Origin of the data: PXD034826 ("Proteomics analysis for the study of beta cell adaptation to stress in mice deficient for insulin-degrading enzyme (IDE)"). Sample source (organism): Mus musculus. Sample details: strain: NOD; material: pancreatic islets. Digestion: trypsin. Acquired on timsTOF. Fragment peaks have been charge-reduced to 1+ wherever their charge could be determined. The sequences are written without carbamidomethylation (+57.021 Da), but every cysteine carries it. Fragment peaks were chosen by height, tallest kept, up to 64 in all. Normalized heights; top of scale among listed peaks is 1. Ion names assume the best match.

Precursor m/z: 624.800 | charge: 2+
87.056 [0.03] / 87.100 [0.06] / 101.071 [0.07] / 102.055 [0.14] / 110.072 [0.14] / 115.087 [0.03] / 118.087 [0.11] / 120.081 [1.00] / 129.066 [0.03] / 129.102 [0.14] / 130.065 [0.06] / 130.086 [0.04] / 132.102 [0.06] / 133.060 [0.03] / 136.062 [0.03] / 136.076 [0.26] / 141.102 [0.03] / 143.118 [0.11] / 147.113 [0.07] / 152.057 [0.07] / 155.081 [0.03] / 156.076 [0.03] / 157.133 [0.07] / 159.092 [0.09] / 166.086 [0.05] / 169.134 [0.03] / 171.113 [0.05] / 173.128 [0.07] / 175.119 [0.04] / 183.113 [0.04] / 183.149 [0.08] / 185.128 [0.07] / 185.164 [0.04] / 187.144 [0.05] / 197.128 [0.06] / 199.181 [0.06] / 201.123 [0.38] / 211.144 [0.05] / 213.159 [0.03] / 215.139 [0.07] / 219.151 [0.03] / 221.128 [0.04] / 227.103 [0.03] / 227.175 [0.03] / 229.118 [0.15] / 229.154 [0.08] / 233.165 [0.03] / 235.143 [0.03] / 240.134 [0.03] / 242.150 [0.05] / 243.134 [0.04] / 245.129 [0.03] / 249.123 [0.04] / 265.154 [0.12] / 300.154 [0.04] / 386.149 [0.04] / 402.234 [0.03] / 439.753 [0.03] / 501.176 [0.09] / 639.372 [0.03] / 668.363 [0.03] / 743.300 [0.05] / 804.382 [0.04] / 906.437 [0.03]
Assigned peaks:
mz,ion
120.081,F immonium
102.055,E immonium
265.154,y2
118.087,y1
501.176,internal PCQD
101.071,a2
242.150,b3
743.300,internal PCQDLE
386.149,internal PCQ
129.066,b2
ID: AGLPCQDLEFV, 25%
Precursor neutral mass: 1247.585 Da